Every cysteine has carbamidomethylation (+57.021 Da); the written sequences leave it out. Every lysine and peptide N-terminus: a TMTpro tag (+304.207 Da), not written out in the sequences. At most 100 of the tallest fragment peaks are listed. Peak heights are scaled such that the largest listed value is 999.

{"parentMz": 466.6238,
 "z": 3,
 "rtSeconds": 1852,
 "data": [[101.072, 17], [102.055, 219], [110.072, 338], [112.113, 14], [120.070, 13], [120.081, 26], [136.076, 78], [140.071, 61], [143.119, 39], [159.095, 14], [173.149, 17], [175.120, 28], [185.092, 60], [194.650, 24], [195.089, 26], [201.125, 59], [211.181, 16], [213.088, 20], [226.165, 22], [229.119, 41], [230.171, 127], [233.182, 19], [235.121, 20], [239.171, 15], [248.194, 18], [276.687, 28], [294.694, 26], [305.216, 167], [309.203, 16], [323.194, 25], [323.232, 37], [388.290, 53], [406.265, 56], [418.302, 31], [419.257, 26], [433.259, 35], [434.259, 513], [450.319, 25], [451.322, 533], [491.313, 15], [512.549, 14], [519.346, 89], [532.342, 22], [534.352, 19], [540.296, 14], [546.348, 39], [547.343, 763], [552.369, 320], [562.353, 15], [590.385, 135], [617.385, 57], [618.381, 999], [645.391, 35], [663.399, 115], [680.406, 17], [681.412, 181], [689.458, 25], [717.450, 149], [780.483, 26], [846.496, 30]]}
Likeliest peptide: ELAVETK (0.99)
Modifications: only the fixed ones
Chemical formula: C50[13C]14H110N10[15N]4O19
Precursor mass error: +5.2 ppm
Intensity explained: 75%
Cleavages seen: 6 of 6
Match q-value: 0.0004
Protein match: Vesicle-fusing ATPase (Nsf, P46460)
Protein positions: 428-434
Order taken from the database: none
Peak labels:
- b3, 618.381
- b2, 547.343
- y1, 451.322
- b1, 434.259
- y2, 552.369
- immonium E, 102.055
- y3, 681.412
- cleaved tag, 305.216
- b4, 717.450
- a3, 590.385
- y3-18, 663.399
- a2, 519.346
- int(VE-28), 201.125
- a1, 406.265
- int(VE), 229.119
- b5, 846.496
- y2^2, 276.687
- y4, 780.483
- a4, 689.458
- y1^2, 226.165

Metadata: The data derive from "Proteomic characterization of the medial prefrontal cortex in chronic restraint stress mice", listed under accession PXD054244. The specimen is from Mus musculus. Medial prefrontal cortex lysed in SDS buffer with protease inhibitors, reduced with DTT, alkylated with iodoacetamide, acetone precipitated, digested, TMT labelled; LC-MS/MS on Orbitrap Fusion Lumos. Sample conditions: material: medial prefrontal cortex. Proteins were cut into peptides with trypsin. Tandem mass spectra were obtained on Orbitrap Fusion Lumos.